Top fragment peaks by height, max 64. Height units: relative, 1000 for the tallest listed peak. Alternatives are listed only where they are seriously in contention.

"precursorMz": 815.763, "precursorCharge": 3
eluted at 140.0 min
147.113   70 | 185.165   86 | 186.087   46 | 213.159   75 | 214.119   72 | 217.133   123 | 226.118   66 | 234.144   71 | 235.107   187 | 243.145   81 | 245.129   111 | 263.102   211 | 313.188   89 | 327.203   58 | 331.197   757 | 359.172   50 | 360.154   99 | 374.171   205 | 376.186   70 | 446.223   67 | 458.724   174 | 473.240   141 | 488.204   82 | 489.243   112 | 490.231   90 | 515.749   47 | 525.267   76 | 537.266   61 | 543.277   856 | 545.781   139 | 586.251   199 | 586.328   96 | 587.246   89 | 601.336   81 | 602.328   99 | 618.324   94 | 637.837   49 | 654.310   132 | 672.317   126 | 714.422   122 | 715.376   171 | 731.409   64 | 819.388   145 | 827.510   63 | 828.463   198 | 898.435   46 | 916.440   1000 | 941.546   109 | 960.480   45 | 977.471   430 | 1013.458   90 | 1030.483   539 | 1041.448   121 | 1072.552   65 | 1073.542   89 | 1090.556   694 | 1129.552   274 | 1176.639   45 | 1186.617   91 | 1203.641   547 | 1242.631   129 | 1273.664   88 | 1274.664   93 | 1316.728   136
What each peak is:
  147.113 y1
  234.144 y2
  331.197 y3
  446.223 y4
  543.277 y5
  672.317 y6
  819.388 y7
  916.440 y8
  458.724 y8++
  1030.483 y9
  515.749 y9++
  1129.552 y10
  1242.631 y11
  263.102 b2
  376.186 b3
  490.231 b4
  618.324 b5
  715.376 b6
  977.471 b8
  489.243 b8++
  1090.556 b9
  545.781 b9++
  1203.641 b10
  602.328 b10++
  1316.728 b11
  313.188 y3-H2O
  525.267 y5-H2O
  654.310 y6-H2O
  898.435 y8-H2O
  1013.458 y9-NH3
  1072.552 b9-H2O
  537.266 b9-NH3++
  1186.617 b10-NH3
  235.107 a2
  185.165 internal IV-CO
  213.159 internal IV
  214.119 internal VN
  217.133 internal PF-CO
  243.145 internal NK
  245.129 internal PF
  327.203 internal IVN
  359.172 internal NPF
  360.154 internal PFD
  374.171 internal PFE
  473.240 internal PFDL
  586.251 internal PFEPD
Top candidate: DFLNKPFDLIIVNPFEPDPSK
Conf.: 0.99
Modifications: none; Calculated mass: 2444.2628 Da; Explained intensity: 86%; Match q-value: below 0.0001; Measured neutral mass: 2444.267 Da; Stretches of unproven order: D1-F2, F7-D8

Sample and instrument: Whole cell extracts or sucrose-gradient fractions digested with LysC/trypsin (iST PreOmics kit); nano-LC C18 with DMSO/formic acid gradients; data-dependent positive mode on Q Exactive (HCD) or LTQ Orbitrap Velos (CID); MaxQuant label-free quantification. Sample conditions: organism: Bdellovibrio bacteriovorus; material: cells; extract: whole cell extract; method: Q Exactive, HCD, 120 min gradient. The protease used was trypsin. The technique used to fragment the peptides was HCD.